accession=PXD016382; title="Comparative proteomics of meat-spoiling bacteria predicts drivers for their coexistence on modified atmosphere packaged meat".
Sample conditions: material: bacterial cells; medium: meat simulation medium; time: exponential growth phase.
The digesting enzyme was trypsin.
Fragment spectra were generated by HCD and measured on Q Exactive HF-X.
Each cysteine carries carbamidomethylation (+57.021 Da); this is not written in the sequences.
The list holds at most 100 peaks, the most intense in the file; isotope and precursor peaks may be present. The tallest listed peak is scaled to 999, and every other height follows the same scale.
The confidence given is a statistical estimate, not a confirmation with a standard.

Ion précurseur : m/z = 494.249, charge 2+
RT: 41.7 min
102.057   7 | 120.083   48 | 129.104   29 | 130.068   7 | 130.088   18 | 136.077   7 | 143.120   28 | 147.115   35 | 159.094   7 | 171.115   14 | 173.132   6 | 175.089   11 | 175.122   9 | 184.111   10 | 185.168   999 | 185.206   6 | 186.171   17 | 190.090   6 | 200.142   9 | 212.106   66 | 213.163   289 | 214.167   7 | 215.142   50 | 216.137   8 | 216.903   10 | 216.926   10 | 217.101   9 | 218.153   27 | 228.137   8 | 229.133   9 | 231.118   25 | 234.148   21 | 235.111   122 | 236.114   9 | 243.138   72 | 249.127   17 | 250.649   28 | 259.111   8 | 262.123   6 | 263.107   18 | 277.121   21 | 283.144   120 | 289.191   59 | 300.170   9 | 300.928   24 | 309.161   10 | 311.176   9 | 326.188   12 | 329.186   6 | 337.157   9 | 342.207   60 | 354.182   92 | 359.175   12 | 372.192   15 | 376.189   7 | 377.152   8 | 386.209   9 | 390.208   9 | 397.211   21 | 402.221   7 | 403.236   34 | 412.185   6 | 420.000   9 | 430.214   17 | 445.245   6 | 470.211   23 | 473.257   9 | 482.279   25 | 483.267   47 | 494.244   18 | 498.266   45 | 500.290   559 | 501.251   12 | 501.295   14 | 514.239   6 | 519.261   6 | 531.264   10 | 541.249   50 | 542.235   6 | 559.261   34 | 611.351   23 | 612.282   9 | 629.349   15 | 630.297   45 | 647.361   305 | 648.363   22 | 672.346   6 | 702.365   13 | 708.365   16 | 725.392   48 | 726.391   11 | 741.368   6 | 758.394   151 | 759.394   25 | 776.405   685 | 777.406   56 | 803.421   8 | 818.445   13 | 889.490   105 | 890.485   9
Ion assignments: 147.115 -> y1 | 234.148 -> y2 | 397.211 -> y3 | 498.266 -> y4 | 611.351 -> y5 | 725.392 -> y6 | 263.107 -> b2 | 377.152 -> b3 | 129.104 -> y1-H2O | 130.088 -> y1-NH3 | 216.137 -> y2-H2O | 708.365 -> y6-NH3 | 235.111 -> a2 | 120.083 -> immonium F | 136.077 -> immonium Y | 236.114 -> a2 13C | 726.391 -> y6 13C
Proposed sequence: DFNITYSK - 0.90
Modified residues: none
Theoretical neutral mass: 986.4709 Da
Stretches of unproven order: D1-F2
Probably co-isolated: VIEFPNAAK, 2+, precursor 494.78. Ions: 213.163 -> b2 | 218.153 -> y2 | 289.191 -> y3 | 342.207 -> b3 | 403.236 -> y4 | 500.290 -> y5 | 647.361 -> y6 | 776.405 -> y7 | 889.490 -> y8